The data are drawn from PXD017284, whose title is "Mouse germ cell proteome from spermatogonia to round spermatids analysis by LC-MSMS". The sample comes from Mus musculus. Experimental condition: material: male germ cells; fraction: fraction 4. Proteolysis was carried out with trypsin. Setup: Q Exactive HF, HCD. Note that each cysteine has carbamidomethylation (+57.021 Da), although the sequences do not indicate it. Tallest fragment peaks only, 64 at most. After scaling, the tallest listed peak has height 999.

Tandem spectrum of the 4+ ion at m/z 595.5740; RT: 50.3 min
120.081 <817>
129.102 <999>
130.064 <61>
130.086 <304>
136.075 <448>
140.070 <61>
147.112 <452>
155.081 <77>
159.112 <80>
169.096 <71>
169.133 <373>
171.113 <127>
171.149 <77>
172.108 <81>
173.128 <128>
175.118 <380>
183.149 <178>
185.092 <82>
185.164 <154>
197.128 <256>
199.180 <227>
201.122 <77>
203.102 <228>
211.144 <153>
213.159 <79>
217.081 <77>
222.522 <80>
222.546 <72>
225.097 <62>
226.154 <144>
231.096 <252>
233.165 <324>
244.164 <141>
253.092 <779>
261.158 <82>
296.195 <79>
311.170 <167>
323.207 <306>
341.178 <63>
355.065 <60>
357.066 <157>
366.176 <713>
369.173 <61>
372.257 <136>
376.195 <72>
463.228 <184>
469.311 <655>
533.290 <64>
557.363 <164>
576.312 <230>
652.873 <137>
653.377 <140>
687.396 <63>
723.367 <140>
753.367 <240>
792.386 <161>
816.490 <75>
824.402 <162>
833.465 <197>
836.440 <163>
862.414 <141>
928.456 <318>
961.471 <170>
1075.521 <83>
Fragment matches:
y1 +K	147.112
y3 +PK	372.257
y4 +P	469.311
y11++	652.873
b2 +DH	253.092
b3 +I	366.176
b4 +P	463.228
b5 +I	576.312
b7 +TD	792.386
y1-H2O	129.102
y1-NH3	130.086
y7-NH3	833.465
a2	225.097
PVV internal	296.195
PPK internal	323.207
y11++ 13C	653.377
Matches:
* DHIPITDSPVVVQQHMLPPKK (fairly high)
Precursor mass error: -4.7 ppm | Explained intensity: 42% | Bond coverage: 9 of 20 | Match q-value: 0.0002 | Organism: Mus musculus | Precursor neutral mass: 2378.267 Da | Order taken from the database: D1-H2, T6-D7, S8-V10, V11-L17, P19-K20